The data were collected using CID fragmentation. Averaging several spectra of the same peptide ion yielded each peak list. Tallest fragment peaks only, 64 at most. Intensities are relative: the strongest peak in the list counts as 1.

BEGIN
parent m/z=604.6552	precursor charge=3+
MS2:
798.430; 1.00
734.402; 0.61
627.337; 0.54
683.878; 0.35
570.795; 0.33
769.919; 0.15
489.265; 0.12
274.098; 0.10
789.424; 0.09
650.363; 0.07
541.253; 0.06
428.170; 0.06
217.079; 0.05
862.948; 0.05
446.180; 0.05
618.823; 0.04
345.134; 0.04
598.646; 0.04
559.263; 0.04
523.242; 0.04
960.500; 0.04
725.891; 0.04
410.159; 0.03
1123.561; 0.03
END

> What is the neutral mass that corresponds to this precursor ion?
1810.944 Da, i.e. (m/z − 1.00728) × 3.

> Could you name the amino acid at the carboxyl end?
R, that is, arginine.

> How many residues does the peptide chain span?
The peptide is 17 residues long.

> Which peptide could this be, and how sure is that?
SEGATILYGGGRPQHLR [very strong, 99%]

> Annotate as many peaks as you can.
798.430 [y15++] | 734.402 [y13++] | 627.337 [y11++] | 683.878 [y12++] | 570.795 [y10++] | 769.919 [y14++] | 489.265 [y9++] | 274.098 [b3] | 650.363 [y5] | 541.253 [b6-H2O] | 428.170 [b5-H2O] | 217.079 [b2] | 862.948 [y16++] | 446.180 [b5] | 618.823 [y11-NH3++] | 345.134 [b4] | 598.646 [parent-H2O+++] | 559.263 [b6] | 960.500 [y9-NH3] | 725.891 [y13-NH3++] | 1123.561 [y10-NH3]

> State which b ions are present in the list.
b2, b3, b4, b5 and b6.

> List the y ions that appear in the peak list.
y5, y9, y10, y11, y12, y13, y14, y15 and y16.

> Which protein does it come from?
Aminoaldehyde dehydrogenase 2 (AMADH2, C6KEM4), residues 357 to 373.

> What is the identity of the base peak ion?
The annotation at m/z 798.430 is y15++, which stands for the last 15 residues (GATILYGGGRPQHLR), charge 2+.